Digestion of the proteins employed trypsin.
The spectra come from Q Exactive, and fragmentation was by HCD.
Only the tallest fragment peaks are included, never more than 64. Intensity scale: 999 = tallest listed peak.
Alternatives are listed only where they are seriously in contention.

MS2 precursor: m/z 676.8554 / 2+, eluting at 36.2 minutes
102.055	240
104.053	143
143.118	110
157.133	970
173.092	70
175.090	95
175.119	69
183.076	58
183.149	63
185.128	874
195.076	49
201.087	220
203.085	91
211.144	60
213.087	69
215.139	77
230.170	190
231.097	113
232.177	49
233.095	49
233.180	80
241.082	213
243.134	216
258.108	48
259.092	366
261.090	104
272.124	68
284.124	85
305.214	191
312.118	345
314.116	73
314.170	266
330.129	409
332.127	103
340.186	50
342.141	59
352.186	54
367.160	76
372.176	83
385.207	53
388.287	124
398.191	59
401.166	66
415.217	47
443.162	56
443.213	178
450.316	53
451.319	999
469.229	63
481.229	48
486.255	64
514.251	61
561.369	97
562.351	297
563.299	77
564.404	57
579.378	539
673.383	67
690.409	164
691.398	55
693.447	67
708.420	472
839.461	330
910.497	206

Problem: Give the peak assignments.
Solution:
- y1 +K(+304.21), 451.32
- y2 +Q, 579.38
- y3 +E, 708.42
- y4 +M, 839.46
- y5 +A, 910.50
- b2 +AL, 185.13
- b3 +E, 314.17
- b4 +E, 443.21
- b5 +A, 514.25
- y2-H2O, 561.37
- y2-NH3, 562.35
- y3-H2O, 690.41
- y3-NH3, 691.40
- a2, 157.13
- a4, 415.22
- a5, 486.26
- int(EA-CO), 173.09
- int(AM-CO), 175.09
- int(EA-H2O), 183.08
- int(EA), 201.09
- int(AM), 203.09
- int(LE-CO), 215.14
- int(EE-CO), 231.10
- int(ME-CO), 233.10
- int(EE-H2O), 241.08
- int(LE), 243.13
- int(EQ), 258.11
- int(EE), 259.09
- int(ME), 261.09
- int(EEA-H2O), 312.12
- int(EAM-H2O), 314.12
- int(EEA), 330.13
- int(EAM), 332.13
- int(LEE), 372.18
- imm. E, 102.06
- imm. M, 104.05
- intact tag, 305.21

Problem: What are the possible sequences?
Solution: ALEEAMEQK(+304.21) (0.99)

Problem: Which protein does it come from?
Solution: Myosin-9 (MYH9, P35579), residues 1484 to 1492.

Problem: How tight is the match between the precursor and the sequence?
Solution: Error -1.2 ppm vs. calculated m/z 676.8562.

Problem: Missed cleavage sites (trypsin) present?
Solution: It has none.